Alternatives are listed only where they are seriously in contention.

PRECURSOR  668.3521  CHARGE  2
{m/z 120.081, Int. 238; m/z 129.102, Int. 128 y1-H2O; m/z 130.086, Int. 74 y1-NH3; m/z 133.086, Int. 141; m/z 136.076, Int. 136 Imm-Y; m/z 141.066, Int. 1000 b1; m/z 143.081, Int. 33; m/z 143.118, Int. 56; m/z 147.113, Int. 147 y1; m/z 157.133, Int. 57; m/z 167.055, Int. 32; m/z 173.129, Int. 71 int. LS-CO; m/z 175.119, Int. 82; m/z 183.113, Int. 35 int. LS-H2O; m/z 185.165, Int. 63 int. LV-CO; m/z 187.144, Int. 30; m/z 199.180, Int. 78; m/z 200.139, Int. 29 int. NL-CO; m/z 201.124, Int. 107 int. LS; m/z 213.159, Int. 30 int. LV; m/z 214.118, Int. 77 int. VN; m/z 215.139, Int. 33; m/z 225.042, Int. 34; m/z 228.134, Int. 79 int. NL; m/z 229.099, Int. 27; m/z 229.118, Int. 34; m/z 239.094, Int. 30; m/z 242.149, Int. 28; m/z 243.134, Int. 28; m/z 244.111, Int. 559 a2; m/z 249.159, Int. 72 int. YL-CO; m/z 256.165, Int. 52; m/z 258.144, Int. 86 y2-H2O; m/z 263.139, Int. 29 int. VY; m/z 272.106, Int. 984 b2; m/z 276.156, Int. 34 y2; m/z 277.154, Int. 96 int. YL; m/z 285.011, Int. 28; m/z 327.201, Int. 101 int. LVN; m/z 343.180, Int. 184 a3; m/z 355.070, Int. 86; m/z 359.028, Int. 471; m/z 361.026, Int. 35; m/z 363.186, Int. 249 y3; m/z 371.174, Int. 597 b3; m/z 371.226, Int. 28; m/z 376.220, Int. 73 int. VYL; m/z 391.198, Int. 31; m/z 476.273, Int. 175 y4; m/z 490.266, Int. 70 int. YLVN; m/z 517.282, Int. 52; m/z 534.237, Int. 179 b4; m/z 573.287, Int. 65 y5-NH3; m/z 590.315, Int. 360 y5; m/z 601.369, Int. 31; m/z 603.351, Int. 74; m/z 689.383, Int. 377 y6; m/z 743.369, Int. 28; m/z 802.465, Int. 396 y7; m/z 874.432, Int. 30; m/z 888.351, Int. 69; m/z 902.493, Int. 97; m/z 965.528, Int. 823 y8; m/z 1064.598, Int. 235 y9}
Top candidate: [Carbamyl]-PMVYLVNLSEK, probability 0.99
Elemental formula: C60H98N14O18S | Explained intensity: 79% | Bond coverage: 10 of 10 | Source protein: Obg-like ATPase 1 (OLA1, Q9NTK5) | Species: Homo sapiens | Precursor neutral mass: 1334.690 Da

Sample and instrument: The sample was prepared from Homo sapiens. The proteins had been digested by trypsin. Peptide fragmentation: HCD.